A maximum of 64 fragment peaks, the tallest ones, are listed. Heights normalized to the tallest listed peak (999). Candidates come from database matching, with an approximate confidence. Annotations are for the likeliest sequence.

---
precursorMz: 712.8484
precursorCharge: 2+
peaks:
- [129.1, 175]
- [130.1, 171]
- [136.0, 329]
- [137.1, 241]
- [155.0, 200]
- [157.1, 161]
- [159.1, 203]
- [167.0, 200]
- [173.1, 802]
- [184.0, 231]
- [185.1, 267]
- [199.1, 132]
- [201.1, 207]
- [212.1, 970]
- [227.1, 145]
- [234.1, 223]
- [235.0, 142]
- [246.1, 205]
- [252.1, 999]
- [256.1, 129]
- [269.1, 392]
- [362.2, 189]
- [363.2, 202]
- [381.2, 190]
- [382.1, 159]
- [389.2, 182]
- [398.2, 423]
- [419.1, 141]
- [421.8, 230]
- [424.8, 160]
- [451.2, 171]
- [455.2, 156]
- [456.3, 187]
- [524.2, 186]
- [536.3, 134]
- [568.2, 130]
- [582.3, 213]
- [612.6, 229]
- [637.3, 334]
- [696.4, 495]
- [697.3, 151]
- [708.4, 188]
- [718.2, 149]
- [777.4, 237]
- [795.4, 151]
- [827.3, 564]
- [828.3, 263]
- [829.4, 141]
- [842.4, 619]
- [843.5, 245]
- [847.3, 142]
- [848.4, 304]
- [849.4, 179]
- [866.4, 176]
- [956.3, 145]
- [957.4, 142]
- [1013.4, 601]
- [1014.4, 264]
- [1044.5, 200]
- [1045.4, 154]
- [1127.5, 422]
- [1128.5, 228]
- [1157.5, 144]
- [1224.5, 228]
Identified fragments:
y(1) +K(+8.01)	155.0
y(2) +P	252.1
y(4) +AQ	451.2
y(5) +M	582.3
y(6) +N	696.4
y(7) +M	827.3
y(8) +W	1013.4
y(9) +N	1127.5
y(10) +P	1224.5
b(2) +SL	201.1
y(2)-H2O	234.1
y(3)-H2O	362.2
y(3)-NH3	363.2
b(8)-H2O	956.3
a(2)	173.1
imm. W	159.1
y(6) isotope	697.3
y(7) isotope	828.3
y(8) isotope	1014.4
y(9) isotope	1128.5
ID: SLPNWMNMAQPK(+8.01) (almost certain, 99%)
Modifications: a heavy SILAC label on K12; Calculated monoisotopic mass: 1423.6832 Da; Mass error: -0.7 ppm; Order not fixed by the main ion series: S1-L2, A9-Q10

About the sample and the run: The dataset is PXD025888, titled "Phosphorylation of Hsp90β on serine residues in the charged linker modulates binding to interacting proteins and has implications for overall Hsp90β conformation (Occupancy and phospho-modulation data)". Biological source: Homo sapiens. Mass spectrometer used: Orbitrap Fusion. Fragment masses are of low resolution, good to about 0.5 m/z.